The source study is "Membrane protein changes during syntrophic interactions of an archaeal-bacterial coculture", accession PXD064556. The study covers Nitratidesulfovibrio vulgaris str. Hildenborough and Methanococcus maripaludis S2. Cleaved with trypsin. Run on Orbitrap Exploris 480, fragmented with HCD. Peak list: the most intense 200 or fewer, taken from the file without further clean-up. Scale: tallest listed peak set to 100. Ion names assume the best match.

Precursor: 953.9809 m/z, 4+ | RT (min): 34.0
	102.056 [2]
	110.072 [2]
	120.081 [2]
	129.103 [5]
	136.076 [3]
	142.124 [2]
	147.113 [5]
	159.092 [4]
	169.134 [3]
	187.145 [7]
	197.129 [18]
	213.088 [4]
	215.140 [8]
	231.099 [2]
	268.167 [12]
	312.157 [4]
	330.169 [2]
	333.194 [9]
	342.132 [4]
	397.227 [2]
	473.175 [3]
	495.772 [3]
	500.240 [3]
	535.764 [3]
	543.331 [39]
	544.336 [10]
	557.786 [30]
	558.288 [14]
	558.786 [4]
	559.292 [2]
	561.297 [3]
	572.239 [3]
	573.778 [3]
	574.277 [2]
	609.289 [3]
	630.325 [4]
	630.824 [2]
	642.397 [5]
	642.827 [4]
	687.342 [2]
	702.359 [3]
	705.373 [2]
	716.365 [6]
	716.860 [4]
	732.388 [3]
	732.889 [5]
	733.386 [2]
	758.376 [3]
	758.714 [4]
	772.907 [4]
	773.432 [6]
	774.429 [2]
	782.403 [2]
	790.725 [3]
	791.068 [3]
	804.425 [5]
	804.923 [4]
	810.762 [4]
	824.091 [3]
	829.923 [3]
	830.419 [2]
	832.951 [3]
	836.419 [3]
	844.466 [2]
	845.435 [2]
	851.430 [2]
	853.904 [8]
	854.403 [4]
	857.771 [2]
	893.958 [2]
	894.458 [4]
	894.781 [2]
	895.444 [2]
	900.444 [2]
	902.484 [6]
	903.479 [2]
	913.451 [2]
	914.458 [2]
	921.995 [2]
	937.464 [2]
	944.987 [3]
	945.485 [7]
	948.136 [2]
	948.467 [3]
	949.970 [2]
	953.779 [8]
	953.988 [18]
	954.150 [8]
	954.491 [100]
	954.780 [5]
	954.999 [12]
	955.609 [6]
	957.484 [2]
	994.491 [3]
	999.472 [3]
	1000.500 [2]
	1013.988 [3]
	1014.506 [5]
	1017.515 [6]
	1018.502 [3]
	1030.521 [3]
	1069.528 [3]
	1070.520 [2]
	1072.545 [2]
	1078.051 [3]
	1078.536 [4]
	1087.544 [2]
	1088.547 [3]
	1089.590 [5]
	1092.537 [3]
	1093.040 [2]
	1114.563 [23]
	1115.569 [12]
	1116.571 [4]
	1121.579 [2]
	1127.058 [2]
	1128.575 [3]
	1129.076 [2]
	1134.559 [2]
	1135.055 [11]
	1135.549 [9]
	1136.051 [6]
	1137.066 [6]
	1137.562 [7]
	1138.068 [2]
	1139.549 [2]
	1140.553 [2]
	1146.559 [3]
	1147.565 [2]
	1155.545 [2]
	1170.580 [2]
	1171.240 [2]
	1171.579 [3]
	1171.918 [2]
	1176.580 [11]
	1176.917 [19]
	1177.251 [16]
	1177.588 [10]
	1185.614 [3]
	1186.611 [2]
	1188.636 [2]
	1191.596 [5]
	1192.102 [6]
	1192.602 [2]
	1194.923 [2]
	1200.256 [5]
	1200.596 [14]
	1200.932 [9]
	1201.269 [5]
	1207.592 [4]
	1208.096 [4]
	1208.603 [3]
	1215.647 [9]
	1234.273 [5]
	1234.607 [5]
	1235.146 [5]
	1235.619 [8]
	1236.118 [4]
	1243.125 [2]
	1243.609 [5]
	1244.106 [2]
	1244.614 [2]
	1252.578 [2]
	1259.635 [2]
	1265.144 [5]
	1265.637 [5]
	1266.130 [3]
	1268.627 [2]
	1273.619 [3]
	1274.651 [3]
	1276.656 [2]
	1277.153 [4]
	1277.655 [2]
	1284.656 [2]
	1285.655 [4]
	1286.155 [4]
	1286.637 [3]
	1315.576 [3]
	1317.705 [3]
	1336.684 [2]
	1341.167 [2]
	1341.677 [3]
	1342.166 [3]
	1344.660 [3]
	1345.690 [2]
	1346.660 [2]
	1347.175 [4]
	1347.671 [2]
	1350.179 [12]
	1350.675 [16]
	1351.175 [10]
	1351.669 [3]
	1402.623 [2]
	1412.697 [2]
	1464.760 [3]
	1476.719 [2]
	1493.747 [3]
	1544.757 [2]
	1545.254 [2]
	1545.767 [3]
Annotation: imm. E = 102.056, imm. H = 110.072, imm. F = 120.081, y1-H2O = 129.103, imm. Y = 136.076, y1 = 147.113, imm. W = 159.092, a2 = 187.145, b2-H2O = 197.129, int. PD = 213.088, b2 = 215.140, int. TE = 231.099, b3-H2O = 268.167, int. PVD = 312.157, int. VTE = 330.169, y2 = 333.194, int. EPD = 342.132, int. PLW = 397.227, int. PDEM = 473.175, b10++ = 495.772, y4 = 543.331, y4 isotope = 544.336, y9++ = 557.786, y9++ isotope = 558.288, y9++ 2nd isotope = 558.786, y9++ 3rd isotope = 559.292, b11++ = 561.297, int. PDEMV = 572.239, y5 = 642.397, b12++ = 642.827, b13++ = 716.365, b13++ isotope = 716.860, b20+++ = 758.376, b20+++ isotope = 758.714, b14++ = 772.907, y6 = 773.432, y6 isotope = 774.429, b21+++ = 790.725, b15++ = 829.923, b15++ isotope = 830.419, b8-H2O = 844.466, b16++ = 893.958, b16++ isotope = 894.458, b24+++ = 900.444, y7 = 902.484, y15++ = 913.451, b18++ = 994.491, y8-NH3 = 1000.500, y17++ = 1013.988, y8 = 1017.515, y18-NH3++ = 1069.528, b19++ = 1072.545, y18++ = 1078.051, y9 = 1114.563, y9 isotope = 1115.569, y9 2nd isotope = 1116.571, b11 = 1121.579, y19++ = 1135.055, y19++ isotope = 1135.549, y19++ 2nd isotope = 1136.051, y30+++ = 1176.580, y30+++ isotope = 1176.917, y30+++ 2nd isotope = 1177.251, y30+++ 3rd isotope = 1177.588, y20++ = 1191.596, y20++ isotope = 1192.102, y20++ 2nd isotope = 1192.602, y31+++ = 1200.256, y31+++ isotope = 1200.596, y31+++ 2nd isotope = 1200.932, y31+++ 3rd isotope = 1201.269, b22++ = 1235.146, y10 = 1243.609, y10 isotope = 1244.614, y21++ = 1265.144, y21++ isotope = 1265.637, y21++ 2nd isotope = 1266.130, b23-H2O++ = 1276.656, b23-NH3++ = 1277.153, b23-NH3++ isotope = 1277.655, b12 = 1284.656, b23++ = 1285.655, b23++ isotope = 1286.155, b24-H2O++ = 1341.167, b24-H2O++ isotope = 1341.677, y11 = 1344.660, y22++ = 1346.660, b24++ = 1350.179, b24++ isotope = 1350.675, b24++ 2nd isotope = 1351.175, b24++ 3rd isotope = 1351.669, y26++ = 1544.757, y26++ isotope = 1545.254, y26++ 2nd isotope = 1545.767
Rank 1: LTAPVDKHGAMYFLNQNSREPVTEPDEMVPLWK
How sure: high
Modifications: none; Elemental formula: C171H262N44O51S2; Mass error: +6.4 ppm; Share of listed intensity explained: 55%; Cleavages seen: 24 of 32; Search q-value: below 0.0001; Order not shown by the fragments: L1-T2, P4-K7, H8-A10, N17-S18, P30-L31